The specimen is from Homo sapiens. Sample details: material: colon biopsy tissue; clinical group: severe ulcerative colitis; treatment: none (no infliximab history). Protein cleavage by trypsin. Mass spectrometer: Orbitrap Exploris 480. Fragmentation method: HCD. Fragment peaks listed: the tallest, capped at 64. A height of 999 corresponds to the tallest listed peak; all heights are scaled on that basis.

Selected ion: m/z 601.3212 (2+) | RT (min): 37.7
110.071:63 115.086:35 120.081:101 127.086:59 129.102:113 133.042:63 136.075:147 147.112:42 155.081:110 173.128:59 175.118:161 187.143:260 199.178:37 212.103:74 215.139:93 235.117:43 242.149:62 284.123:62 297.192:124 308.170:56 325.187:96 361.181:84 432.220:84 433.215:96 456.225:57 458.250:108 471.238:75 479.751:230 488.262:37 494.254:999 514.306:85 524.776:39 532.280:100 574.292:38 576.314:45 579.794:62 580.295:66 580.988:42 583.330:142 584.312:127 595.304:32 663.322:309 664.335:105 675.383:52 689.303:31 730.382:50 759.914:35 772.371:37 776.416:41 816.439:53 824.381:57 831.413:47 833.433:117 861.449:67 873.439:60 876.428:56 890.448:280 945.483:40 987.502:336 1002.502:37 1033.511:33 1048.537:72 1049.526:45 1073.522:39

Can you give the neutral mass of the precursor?
1200.628 Da, the result of (m/z minus 1.00728) times 2.

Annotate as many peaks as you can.
127.086 [int PG-CO], 155.081 [int PG], 175.118 [y1], 187.143 [a2], 212.103 [int PGG], 215.139 [b2], 325.187 [int LPGG], 433.215 [y4], 456.225 [int PGGIM], 494.254 [y10²⁺], 532.280 [y5], 663.322 [y6], 776.416 [y7], 833.433 [y8], 890.448 [y9], 987.502 [y10]

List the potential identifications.
TLPGGIMVNGSR (secure)

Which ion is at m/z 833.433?
mz=833.433; ion=y8; description=the last 8 residues (GIMVNGSR), charge 1+